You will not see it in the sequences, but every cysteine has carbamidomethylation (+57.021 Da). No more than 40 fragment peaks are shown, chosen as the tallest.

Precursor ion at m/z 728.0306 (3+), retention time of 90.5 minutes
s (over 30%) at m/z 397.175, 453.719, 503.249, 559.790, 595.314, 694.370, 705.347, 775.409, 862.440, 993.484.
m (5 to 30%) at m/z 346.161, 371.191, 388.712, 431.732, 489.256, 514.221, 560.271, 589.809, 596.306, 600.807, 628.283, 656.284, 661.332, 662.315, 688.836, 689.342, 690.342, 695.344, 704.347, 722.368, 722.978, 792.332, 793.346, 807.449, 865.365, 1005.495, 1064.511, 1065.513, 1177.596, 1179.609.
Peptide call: CRDQ(-nh3)LHIVLAMSPIGDAFR
Probability: 35%
Not ruled out: none of these [65%]
Marked peaks: y8 = 862.440; b10^2 = 595.314; y7 = 775.409; b8^2 = 503.249; y9 = 993.484; b9^2 = 559.790; b7^2 = 453.719; b6^2 = 397.175; b12^2 = 704.347; b6 = 793.346; b12-18^2 = 695.344; y6-17 = 661.332; b5 = 656.284; p-17^3 = 722.368; y11 = 1177.596; y8^2 = 431.732; y10 = 1064.511; b8 = 1005.495

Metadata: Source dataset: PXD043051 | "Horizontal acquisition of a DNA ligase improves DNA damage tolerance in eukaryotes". Species: Adineta vaga. Experimental condition: material: whole animal soluble protein extract. The enzyme used for digestion was trypsin. For these measurements the instrument was timsTOF Pro.